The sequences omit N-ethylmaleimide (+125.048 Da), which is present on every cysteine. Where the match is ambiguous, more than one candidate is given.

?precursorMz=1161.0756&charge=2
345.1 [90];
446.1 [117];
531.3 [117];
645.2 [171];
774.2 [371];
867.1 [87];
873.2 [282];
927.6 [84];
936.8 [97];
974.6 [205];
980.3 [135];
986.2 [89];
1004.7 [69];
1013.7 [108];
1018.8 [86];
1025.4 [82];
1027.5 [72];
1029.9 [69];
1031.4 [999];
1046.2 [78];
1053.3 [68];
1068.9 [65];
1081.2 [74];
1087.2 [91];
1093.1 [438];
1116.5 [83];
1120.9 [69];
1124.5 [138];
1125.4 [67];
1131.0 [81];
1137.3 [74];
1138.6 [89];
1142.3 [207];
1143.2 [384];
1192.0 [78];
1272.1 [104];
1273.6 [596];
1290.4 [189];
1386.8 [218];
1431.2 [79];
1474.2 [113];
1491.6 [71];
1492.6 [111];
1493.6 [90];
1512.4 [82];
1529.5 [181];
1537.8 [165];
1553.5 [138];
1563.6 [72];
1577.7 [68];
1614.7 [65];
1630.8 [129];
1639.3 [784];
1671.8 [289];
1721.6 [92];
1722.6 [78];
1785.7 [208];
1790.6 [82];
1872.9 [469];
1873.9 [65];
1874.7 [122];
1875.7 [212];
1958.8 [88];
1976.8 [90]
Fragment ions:
345.1  y3
531.3  y5
645.2  y6
774.2  y7
873.2  y8
974.6  y9
1031.4  y10
1273.6  y12
1386.8  y13
1614.7  y14
1671.8  y15
1785.7  y16
1872.9  y17
936.8  y17++
986.2  y18++
1290.4  b11
1790.6  b16
1976.8  b18
1529.5  b14-H2O
1958.8  b18-H2O
1873.9  y17 iso1
Top hit: YSVVSNGCLIEGTVENSVIGR
Confidence: 99%
Other candidates: none close
Chemical formula: C99H161N27O35S
Intensity explained: 47%
Cleavages seen: 14 of 20
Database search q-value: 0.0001
Observed mass: 2320.137 Da
Residues the ladder does not order: Y1-V3, I10-E11, S17-V18, I19-R21

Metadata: The digestion used trypsin. Data were collected with CID fragmentation on Orbitrap Fusion Lumos. Fragment masses are of low resolution, good to about 0.5 m/z.